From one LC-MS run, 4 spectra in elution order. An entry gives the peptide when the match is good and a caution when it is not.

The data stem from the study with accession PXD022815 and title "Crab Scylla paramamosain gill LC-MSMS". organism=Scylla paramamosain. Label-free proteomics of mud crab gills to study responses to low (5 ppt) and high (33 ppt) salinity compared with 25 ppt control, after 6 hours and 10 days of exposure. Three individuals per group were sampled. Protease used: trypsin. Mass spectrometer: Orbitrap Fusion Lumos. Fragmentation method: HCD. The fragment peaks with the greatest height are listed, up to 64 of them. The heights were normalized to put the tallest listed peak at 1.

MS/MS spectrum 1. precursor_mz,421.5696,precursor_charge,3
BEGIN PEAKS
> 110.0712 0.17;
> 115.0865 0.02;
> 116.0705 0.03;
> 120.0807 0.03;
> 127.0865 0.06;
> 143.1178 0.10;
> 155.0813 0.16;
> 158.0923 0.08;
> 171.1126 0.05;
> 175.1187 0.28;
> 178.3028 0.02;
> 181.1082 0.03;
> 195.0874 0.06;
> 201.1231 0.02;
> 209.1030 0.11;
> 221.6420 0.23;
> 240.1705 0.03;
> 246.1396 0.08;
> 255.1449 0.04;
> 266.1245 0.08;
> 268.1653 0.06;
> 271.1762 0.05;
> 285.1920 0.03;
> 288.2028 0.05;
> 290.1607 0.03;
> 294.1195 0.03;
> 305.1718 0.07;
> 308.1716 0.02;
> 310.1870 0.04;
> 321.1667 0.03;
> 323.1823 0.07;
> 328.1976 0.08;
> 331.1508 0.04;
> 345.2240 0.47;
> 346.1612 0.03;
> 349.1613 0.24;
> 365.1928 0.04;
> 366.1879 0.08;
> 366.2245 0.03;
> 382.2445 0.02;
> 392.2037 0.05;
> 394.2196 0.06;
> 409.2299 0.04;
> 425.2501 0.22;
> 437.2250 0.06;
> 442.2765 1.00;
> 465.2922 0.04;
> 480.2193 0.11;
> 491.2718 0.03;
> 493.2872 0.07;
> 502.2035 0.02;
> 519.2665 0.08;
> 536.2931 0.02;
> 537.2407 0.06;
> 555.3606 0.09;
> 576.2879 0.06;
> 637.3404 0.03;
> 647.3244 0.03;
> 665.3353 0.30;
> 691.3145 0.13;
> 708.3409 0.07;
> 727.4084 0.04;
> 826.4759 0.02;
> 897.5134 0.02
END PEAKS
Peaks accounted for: 175.12 = y1 +R | 288.20 = y2 +I | 345.22 = y3 +G | 442.28 = y4 +P | 221.64 = y4^2+ | 555.36 = y5 +I | 727.41 = y7 +GD | 826.48 = y8 +V | 897.51 = y9 +A | 366.19 = b3 +[Carbamyl]-KGH | 437.23 = b4 +A | 536.29 = b5 +V | 708.34 = b7 +GD | 158.09 = y1-NH3 | 271.18 = y2-NH3 | 328.20 = y3-NH3 | 425.25 = y4-NH3 | 349.16 = b3-NH3 | 519.27 = b5-NH3 | 576.29 = b6-NH3 | 691.31 = b7-NH3 | 346.16 = b7-NH3^2+ | 409.23 = a4 | 127.09 = internal PG-CO | 143.12 = internal AV-CO | 155.08 = internal PG | 171.11 = internal AV | 181.11 = internal HA-CO | 195.09 = internal GH | 209.10 = internal HA | 266.12 = internal GHA | 268.17 = internal IPG | 308.17 = internal HAV | 365.19 = internal GHAV | 110.07 = immonium H
Peptide candidates:
1. [Carbamyl]-KGHAVGDIPGIR (likely)
2. K[Carbamyl]GHAVGDIPGIR (long shot)
Positional isomers that this scan does not fully resolve.
Organism: Scylla paramamosain

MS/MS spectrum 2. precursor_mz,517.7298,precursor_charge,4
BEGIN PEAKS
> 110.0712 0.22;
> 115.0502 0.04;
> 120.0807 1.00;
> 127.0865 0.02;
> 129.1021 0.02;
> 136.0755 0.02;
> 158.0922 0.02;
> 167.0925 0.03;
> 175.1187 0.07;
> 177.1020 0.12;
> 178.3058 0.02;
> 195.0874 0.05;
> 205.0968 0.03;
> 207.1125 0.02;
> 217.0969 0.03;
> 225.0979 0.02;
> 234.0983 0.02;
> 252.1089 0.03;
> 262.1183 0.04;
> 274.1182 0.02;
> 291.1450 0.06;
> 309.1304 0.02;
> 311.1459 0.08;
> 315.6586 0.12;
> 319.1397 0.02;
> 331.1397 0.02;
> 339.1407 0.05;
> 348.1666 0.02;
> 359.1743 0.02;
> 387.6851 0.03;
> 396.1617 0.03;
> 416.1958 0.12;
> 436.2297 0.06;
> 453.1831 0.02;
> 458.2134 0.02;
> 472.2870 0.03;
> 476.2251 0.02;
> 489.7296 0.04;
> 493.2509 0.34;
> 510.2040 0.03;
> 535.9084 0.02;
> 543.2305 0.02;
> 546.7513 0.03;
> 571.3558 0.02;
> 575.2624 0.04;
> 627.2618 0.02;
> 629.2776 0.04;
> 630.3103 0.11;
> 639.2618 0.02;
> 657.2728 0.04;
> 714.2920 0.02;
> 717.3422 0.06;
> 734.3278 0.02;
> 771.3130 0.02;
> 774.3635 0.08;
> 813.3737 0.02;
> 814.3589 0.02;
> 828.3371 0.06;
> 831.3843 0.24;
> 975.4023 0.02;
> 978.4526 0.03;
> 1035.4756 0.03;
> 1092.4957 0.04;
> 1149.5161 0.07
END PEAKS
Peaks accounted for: 175.12 = y1 +R | 436.23 = y4 +GGF | 493.25 = y5 +G | 630.31 = y6 +H | 315.66 = y6^2+ | 717.34 = y7 +S | 359.17 = y7^2+ | 774.36 = y8 +G | 387.69 = y8^2+ | 831.38 = y9 +G | 416.20 = y9^2+ | 978.45 = y10 +F | 489.73 = y10^2+ | 1035.48 = y11 +G | 1092.50 = y12 +G | 546.75 = y12^2+ | 1149.52 = y13 +G | 575.26 = y13^2+ | 734.33 = y17^2+ | 115.05 = b2 +GG | 262.12 = b3 +F | 657.27 = b8 | 714.29 = b9 +G | 771.31 = b10 +G | 975.40 = b12 +FG | 158.09 = y1-NH3 | 476.23 = y5-NH3 | 813.37 = y9-H2O | 814.36 = y9-NH3 | 331.14 = b4-H2O | 639.26 = b8-H2O | 629.28 = a8 | 167.09 = internal GH-CO | 177.10 = internal GF-CO | 195.09 = internal GH | 205.10 = internal GF | 225.10 = internal SH | 252.11 = internal GGH | 309.13 = internal GGHG | 319.14 = internal GGGF | 339.14 = internal SGGH | 110.07 = immonium H | 120.08 = immonium F
Peptide candidates:
1. GGFSGGHGGGFGGGFGGSHGGGFR with an M+1 precursor (near certain)
Mods: none | Cleavages seen: 17 of 23 | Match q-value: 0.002 | Organism: Scylla paramamosain

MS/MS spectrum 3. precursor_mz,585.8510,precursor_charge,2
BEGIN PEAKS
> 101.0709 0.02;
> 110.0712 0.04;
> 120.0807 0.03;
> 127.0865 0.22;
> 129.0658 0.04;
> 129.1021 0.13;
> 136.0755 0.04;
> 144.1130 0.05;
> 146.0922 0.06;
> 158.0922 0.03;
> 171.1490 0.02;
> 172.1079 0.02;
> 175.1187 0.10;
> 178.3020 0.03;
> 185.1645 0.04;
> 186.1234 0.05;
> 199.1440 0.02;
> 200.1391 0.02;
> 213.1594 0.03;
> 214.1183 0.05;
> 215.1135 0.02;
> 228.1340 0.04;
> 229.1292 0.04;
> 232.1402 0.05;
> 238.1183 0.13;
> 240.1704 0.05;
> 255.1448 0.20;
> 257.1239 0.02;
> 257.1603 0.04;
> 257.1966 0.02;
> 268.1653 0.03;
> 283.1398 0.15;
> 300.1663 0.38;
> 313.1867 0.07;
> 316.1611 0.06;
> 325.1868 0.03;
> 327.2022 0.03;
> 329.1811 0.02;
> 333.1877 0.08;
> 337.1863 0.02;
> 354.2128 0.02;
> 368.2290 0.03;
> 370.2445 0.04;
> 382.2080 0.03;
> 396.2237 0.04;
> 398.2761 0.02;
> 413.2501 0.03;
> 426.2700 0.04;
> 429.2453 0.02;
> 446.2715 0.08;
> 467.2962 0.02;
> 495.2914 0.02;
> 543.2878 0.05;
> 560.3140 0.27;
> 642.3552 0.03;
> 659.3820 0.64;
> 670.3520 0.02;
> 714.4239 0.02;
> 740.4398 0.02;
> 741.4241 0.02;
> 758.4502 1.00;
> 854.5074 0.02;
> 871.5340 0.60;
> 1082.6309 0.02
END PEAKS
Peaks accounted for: 175.12 = y1 +R | 232.14 = y2 +G | 333.19 = y3 +T | 446.27 = y4 +L | 560.31 = y5 +N | 659.38 = y6 +V | 758.45 = y7 +V | 871.53 = y8 +I | 129.07 = b2 +AG | 300.17 = b3 +K[Carbamyl] | 413.25 = b4 +I | 158.09 = y1-NH3 | 215.11 = y2-NH3 | 316.16 = y3-NH3 | 429.25 = y4-NH3 | 543.29 = y5-NH3 | 642.36 = y6-NH3 | 740.44 = y7-H2O | 741.42 = y7-NH3 | 854.51 = y8-NH3 | 1082.63 = y10-NH3 | 283.14 = b3-NH3 | 396.22 = b4-NH3 | 495.29 = b5-NH3 | 354.21 = b7-H2O^2+ | 101.07 = a2 | 171.15 = internal VV-CO | 185.16 = internal IV-CO | 186.12 = internal VN-CO | 199.14 = internal VV | 200.14 = internal NL-CO | 213.16 = internal IV | 214.12 = internal VN | 228.13 = internal NL | 229.13 = internal GK[Carbamyl] | 313.19 = internal VVN | 327.20 = internal VNL | 329.18 = internal NLT | 426.27 = internal IVVN
Peptide candidates:
1. AGK[Carbamyl]IVVNLTGR (very likely)
Mods: carbamylation on K3 | Cleavages seen: 9 of 10 | Organism: Scylla paramamosain

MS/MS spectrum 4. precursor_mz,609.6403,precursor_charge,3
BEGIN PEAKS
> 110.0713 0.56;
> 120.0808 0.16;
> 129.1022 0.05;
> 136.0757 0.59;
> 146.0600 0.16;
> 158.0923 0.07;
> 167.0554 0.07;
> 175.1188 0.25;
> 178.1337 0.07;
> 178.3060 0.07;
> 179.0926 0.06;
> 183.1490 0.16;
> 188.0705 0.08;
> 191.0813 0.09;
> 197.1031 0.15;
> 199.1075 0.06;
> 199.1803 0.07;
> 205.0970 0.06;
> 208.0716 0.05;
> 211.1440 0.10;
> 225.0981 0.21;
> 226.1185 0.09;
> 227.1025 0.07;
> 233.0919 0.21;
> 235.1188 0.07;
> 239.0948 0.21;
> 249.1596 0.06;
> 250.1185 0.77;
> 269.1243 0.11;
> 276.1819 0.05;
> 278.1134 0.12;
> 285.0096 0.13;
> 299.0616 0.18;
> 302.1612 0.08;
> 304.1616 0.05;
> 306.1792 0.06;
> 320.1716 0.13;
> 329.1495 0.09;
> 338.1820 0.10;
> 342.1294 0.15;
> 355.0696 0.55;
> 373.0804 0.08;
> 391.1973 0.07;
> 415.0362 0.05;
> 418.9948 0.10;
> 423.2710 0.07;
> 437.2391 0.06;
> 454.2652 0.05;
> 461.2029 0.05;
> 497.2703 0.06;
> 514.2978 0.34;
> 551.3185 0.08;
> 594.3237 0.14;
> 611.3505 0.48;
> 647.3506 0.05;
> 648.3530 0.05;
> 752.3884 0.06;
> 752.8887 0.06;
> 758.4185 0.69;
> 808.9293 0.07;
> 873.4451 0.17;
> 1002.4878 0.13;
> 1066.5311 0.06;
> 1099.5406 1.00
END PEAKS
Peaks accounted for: 175.12 = y1 +R | 304.16 = y2 +E | 514.30 = y4 +PI | 611.35 = y5 +P | 306.18 = y5^2+ | 758.42 = y6 +F | 873.45 = y7 +D | 1002.49 = y8 +E | 1099.54 = y9 +P | 278.11 = b2 +NY | 391.20 = b3 +I | 158.09 = y1-NH3 | 497.27 = y4-NH3 | 594.32 = y5-NH3 | 250.12 = a2 | 183.15 = internal PI-CO | 197.10 = internal SH-CO | 199.11 = internal PE-CO | 211.14 = internal PI | 225.10 = internal SH | 227.10 = internal PE | 235.12 = internal HP | 320.17 = internal LSH-H2O | 338.18 = internal LSH | 342.13 = internal PED | 437.24 = internal PPIE | 110.07 = immonium H | 120.08 = immonium F | 136.08 = immonium Y
Peptide candidates:
1. NYILSHPEDFPPIER (near certain)
Mods: none | Cleavages seen: 10 of 14 | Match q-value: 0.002 | Organism: Scylla paramamosain